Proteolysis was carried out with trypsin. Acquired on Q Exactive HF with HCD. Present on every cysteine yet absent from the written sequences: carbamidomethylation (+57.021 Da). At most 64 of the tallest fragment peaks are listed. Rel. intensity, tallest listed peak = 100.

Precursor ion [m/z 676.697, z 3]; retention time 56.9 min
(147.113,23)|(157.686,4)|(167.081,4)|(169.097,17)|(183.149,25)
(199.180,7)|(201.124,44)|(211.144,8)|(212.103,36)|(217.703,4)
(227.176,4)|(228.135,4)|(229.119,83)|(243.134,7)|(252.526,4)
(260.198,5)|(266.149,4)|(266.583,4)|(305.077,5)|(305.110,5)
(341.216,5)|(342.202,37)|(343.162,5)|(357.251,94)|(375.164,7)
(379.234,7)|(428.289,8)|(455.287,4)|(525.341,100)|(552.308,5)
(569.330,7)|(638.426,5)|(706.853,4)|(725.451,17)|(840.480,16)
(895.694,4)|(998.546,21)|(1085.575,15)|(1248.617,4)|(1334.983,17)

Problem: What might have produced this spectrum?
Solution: VELLNPNYSGTDSIPAPIK
Assignment confidence: confident, 99%

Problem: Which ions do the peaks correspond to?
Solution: y1+ at 147.113, y2+ at 260.198, y3+ at 357.251, y4+ at 428.289, y5+ at 525.341, y6+ at 638.426, y7+ at 725.451, y8+ at 840.480, y10+ at 998.546, y11+ at 1085.575, b2+ at 229.119, b3+ at 342.202, b4+ at 455.287, b5+ at 569.330, b5-NH3+ at 552.308, a2+ at 201.124, int PA at 169.097, int IP-CO at 183.149, int LL-CO at 199.180, int IP at 211.144, int NP at 212.103, int LL at 227.176, int LN at 228.135, int EL at 243.134, int PAP at 266.149, int LLN at 341.216, int PNY at 375.164, int IPAP at 379.234

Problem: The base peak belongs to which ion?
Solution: Ion: y5+. m/z: 525.341. Corresponds to the last 5 residues (PAPIK), charge 1+.

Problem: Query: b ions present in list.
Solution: b2, b3, b4 and b5.